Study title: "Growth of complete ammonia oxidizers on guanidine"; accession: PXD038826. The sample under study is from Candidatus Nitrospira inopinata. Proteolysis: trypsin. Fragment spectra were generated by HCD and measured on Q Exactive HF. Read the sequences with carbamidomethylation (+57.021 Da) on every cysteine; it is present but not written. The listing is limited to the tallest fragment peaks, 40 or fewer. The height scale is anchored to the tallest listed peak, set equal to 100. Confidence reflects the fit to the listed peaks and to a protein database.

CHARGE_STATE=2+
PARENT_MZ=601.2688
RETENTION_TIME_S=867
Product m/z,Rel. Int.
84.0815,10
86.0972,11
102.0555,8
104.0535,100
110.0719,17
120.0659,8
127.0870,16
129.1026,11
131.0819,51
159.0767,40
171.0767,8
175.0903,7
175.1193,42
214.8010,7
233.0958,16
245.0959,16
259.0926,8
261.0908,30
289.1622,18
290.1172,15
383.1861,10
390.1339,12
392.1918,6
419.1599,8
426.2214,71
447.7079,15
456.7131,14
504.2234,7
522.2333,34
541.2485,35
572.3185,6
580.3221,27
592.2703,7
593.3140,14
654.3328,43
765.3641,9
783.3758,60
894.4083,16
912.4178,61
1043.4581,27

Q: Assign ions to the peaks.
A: 86.10 is L/I immonium, 102.06 is E immonium, 104.05 is M immonium, 110.07 is H immonium, 131.08 is a2, 159.08 is b2, 175.12 is y1, 233.10 is internal-ME-CO, 259.09 is internal-EE, 261.09 is internal-ME, 289.16 is y2, 290.12 is b3, 383.19 is y6-H2O^2+, 390.13 is internal-MEE, 392.19 is y6^2+, 419.16 is b4, 426.22 is y3, 447.71 is y7-H2O^2+, 456.71 is y7^2+, 522.23 is y8^2+, 541.25 is y4, 654.33 is y5, 765.36 is y6-H2O, 783.38 is y6, 894.41 is y7-H2O, 912.42 is y7, 1043.46 is y8

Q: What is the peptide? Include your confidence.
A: SAMEELDHNR (confidence 0.99)

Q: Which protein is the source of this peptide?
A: Glucose-6-phosphate isomerase (NITINOP_0912, A0A0S4KQ44), residues 19 to 28.

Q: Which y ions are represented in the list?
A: y1, y2, y3, y4, y5, y6, y7 and y8.

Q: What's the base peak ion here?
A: The ion observed at m/z 104.0535 is M immonium. It represents the immonium ion of methionine.